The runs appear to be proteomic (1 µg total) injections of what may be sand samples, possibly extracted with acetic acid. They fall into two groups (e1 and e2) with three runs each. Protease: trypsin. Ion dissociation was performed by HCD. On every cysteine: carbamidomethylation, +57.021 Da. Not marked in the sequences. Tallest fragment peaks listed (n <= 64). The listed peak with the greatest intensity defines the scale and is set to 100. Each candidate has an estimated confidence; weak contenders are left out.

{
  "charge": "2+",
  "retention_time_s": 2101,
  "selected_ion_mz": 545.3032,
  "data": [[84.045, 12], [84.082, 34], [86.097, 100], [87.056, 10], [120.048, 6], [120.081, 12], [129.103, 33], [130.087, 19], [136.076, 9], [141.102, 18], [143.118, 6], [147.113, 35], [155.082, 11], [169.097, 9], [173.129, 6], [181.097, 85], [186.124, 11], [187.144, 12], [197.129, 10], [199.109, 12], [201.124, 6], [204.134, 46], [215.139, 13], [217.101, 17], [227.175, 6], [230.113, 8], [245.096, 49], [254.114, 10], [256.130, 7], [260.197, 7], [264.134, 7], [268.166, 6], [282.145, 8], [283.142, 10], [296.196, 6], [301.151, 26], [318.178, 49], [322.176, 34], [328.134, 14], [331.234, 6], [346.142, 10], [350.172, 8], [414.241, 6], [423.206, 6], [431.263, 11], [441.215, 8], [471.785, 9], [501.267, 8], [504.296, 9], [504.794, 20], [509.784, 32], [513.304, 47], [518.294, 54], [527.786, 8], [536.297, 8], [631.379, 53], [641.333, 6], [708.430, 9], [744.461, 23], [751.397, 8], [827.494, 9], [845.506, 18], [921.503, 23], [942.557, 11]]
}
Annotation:
ion	m/z
imm. K-17	84.08
imm. L/I	86.10
imm. N	87.06
a1	120.05
y1-18	129.10
y1-17	130.09
y1	147.11
LS-28 internal	173.13
b2-64	181.10
y2-18	186.12
TI-28 internal	187.14
TI-18 internal	197.13
PT internal	199.11
LS internal	201.12
y2	204.13
TI internal	215.14
a2	217.10
IL internal	227.18
b2	245.10
b3-64	282.15
y3-17	301.15
y3	318.18
b3-18	328.13
b3	346.14
y4	431.26
b4-18	441.22
y9^2	471.79
y5-17	501.27
p-64^2	513.30
y5	518.29
p-18^2	536.30
y6	631.38
b6-18	641.33
b7-64	708.43
y7	744.46
y8-18	827.49
y8	845.51
y9	942.56
Candidate sequences: {"M(ox)PTILSINGK": "secure, 99%"}
PTMs: oxidation on M1
Error: +1.7 ppm
Share of listed intensity explained: 75%
Cleavages seen: 9 of 9
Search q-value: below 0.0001
Measured neutral mass: 1088.592 Da